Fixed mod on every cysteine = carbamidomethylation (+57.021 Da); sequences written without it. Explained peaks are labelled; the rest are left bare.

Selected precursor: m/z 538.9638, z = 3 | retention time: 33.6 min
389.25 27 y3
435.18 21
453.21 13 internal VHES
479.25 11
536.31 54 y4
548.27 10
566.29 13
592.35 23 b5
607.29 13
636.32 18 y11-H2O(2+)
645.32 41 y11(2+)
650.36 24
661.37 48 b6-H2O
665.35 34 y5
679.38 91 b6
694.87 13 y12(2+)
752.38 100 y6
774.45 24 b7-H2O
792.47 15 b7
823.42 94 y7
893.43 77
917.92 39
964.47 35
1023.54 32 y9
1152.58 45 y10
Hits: {"LLVHESIASEFIEK": "99%"}
Precursor error: +1.9 ppm
Backbone bonds with an ion: 10 of 13
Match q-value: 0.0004
Taxon: Arabidopsis thaliana
Precursor neutral mass: 1613.870 Da
Order not fixed by the main ion series: I12-K14

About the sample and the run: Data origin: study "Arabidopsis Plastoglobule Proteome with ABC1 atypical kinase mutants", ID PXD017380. The analysed material came from Arabidopsis thaliana. The proteins underwent trypsin digestion. Acquisition was done on Q Exactive.